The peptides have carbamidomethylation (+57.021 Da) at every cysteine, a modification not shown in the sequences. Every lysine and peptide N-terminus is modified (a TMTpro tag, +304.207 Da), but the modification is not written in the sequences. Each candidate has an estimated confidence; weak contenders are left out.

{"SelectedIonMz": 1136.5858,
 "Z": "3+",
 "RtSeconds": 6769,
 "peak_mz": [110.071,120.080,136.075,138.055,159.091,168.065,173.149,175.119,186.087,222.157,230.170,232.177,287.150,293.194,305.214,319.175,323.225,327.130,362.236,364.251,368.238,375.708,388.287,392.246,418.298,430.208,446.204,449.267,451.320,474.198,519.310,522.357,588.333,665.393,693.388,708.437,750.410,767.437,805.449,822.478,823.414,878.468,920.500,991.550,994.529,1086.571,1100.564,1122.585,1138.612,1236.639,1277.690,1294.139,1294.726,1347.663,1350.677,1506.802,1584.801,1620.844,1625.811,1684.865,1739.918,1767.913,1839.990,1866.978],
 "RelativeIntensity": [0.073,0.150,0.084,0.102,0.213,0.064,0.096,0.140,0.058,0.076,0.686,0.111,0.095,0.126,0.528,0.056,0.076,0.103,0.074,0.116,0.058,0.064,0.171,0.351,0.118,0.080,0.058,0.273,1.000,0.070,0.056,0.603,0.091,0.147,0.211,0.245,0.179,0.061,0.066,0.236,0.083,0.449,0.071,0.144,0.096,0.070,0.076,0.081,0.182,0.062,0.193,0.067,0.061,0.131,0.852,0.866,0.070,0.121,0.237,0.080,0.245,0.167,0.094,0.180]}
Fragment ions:
y1 +K	451.320
y2 +A	522.357
y3 +W	708.437
y4 +N	822.478
y6 +GN[+0.9840]	994.529
y8 +GA	1122.585
b1 +S	392.246
b2 +G	449.267
b4 +PF	693.388
b5 +G	750.410
b6 +Q	878.468
b7 +I	991.550
b8 +F	1138.612
b9 +R	1294.726
b11 +PD	1506.802
b12 +N	1620.844
b13 +F	1767.913
b14 +V	1866.978
y4-NH3	805.449
b9-NH3	1277.690
a1	364.251
a4	665.393
a13	1739.918
internal GQ	186.087
internal PDN	327.130
internal PFGQ	430.208
internal PDNF	474.198
imm F	120.080
imm W	159.091
tag ion	305.214
Peptide matches:
  SGPFGQIFRPDNFVFGQSGAGN[+0.9840]NWAK [very high, 98%]
Calculated mass: 3406.7344 Da
Mass error: +0.3 ppm
Matched intensity: 63%
Backbone bonds with an ion: 18 of 25

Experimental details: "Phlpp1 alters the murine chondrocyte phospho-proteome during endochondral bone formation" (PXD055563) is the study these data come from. Sampled organism(s): Mus musculus. The sample: material: chondrocytes; extract: total protein (unenriched); fraction: 08. Proteolysis was carried out with trypsin. Mass spectrometer used: Orbitrap Fusion Lumos.